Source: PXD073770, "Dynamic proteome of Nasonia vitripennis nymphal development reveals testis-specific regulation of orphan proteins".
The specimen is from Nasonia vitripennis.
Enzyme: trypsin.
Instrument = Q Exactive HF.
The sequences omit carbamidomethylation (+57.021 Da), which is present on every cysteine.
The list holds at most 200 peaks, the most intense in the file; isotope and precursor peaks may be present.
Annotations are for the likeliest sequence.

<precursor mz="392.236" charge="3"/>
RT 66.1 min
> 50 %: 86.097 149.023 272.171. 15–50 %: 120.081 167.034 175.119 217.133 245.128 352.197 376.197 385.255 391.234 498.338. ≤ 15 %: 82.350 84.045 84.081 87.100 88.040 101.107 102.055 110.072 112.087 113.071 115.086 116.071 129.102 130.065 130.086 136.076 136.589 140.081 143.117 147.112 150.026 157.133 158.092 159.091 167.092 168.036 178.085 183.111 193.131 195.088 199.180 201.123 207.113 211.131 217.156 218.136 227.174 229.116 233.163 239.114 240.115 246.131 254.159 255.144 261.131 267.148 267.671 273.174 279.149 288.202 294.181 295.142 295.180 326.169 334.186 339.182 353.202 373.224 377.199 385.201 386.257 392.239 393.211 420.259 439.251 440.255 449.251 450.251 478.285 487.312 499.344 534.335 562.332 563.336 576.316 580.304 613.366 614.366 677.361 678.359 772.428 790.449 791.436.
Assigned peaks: 86.097 [Imm-L/I] | 87.100 [Imm-L/I iso1] | 88.040 [Imm-D] | 110.072 [Imm-H] | 112.087 [Imm-R-NH3] | 136.589 [y2^2+] | 158.092 [y1-NH3] | 175.119 [y1] | 193.131 [y3^2+] | 199.180 [int. LL-CO] | 201.123 [int. LD-CO] | 227.174 [int. LL] | 229.116 [int. LD] | 239.114 [b2] | 240.115 [b2 iso1] | 254.159 [y2-H2O] | 255.144 [y2-NH3] | 272.171 [y2] | 273.174 [y2 iso1] | 326.169 [int. PLD] | 334.186 [b3-H2O] | 339.182 [b6^2+] | 352.197 [b3] | 353.202 [b3 iso1] | 385.255 [y3] | 386.257 [y3 iso1] | 392.239 [precursor^3+] | 439.251 [int. LPLD] | 440.255 [int. LPLD iso1] | 449.251 [b4] | 450.251 [b4 iso1] | 498.338 [y4] | 499.344 [y4 iso1] | 534.335 [a5] | 562.332 [b5] | 563.336 [b5 iso1] | 613.366 [y5] | 614.366 [y5 iso1] | 677.361 [b6] | 678.359 [b6 iso1] | 772.428 [b7-H2O] | 790.449 [b7]
Match: THLPLDLLPR
Conf.: 0.99
Modifications: none
Calculated monoisotopic mass: 1173.6870 Da
Matched intensity: 51%
Backbone bonds with an ion: 8 of 9
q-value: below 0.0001
Protein: Sulfotransferase domain-containing protein (100116480, A0A7M7GCU1)
Neutral mass: 1173.686 Da
Order not shown by the fragments: T1-H2